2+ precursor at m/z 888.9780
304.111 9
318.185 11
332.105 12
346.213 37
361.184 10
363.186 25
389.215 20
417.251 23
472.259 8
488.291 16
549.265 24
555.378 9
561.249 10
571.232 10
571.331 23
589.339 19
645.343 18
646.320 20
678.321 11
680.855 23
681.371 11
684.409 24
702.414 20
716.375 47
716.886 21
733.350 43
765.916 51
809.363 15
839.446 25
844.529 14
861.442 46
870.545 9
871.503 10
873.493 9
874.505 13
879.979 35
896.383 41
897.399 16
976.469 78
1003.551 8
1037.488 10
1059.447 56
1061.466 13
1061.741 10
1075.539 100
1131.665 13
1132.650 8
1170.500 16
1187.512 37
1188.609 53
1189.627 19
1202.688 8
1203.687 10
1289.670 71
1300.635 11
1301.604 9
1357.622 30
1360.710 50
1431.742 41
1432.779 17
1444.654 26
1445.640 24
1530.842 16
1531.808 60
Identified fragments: 361.184 (y3 +DAR), 646.320 (y6 +GEV), 733.350 (y7 +S), 861.442 (y8 +K), 976.469 (y9 +D), 1075.539 (y10 +V), 1188.609 (y11 +L), 1289.670 (y12 +T), 645.343 (y12 2+), 1360.710 (y13 +A), 680.855 (y13 2+), 1431.742 (y14 +A), 716.375 (y14 2+), 1530.842 (y15 +V), 765.916 (y15 2+), 839.446 (y16 2+ +F), 346.213 (b3 +VFV), 417.251 (b4 +A), 488.291 (b5 +A), 589.339 (b6 +T), 702.414 (b7 +L), 1531.808 (b15), 571.331 (b6-H2O), 684.409 (b7-H2O), 879.979 (parent-H2O 2+), 318.185 (int(FVA))
Interpretation: VFVAATLVDKSGEVDAR [0.99]
Modified residues: none | Formula: C78H129N21O26 | Monoisotopic mass: 1775.9418 Da | Error: -0.2 ppm | Share of listed intensity explained: 61% | Source protein: OB-fold nucleic acid binding domain protein (MXAN_2808, Q1D8J8) | Residues the ladder does not order: G12-V14, A16-R17

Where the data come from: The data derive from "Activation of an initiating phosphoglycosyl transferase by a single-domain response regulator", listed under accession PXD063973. The sample was sourced from Myxococcus xanthus DK 1622. Sample details: strain: DK1622 background; material: cells. Protease used: trypsin. Instrument: Orbitrap Exploris 480; fragmentation: HCD.